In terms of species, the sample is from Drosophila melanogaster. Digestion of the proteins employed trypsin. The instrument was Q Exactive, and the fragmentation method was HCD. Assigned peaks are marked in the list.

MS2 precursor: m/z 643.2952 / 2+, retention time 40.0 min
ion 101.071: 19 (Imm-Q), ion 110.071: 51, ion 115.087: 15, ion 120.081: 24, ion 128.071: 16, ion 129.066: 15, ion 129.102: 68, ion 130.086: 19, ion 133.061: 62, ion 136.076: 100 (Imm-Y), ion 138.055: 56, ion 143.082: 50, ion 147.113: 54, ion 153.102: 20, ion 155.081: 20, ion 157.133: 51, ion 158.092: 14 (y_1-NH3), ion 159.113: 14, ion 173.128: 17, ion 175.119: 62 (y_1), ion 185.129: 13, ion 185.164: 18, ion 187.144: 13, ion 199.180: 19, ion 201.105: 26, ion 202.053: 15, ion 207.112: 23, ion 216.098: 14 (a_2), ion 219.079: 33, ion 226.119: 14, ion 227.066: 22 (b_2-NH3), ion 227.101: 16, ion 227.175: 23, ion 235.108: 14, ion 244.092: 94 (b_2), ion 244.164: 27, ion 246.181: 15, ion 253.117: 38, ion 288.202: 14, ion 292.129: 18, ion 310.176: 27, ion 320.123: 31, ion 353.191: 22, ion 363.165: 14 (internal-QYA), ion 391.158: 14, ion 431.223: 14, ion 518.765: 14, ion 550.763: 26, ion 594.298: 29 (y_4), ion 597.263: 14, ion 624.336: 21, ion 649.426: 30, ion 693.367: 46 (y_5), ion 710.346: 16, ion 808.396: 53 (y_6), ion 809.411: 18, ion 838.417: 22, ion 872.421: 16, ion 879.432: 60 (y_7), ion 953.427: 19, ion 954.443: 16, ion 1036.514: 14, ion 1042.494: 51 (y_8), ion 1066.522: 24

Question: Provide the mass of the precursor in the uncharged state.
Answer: 1284.576 Da, from (m/z − 1.00728) × 2.

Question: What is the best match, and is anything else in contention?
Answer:
1. DQYADVYQQR | 0.99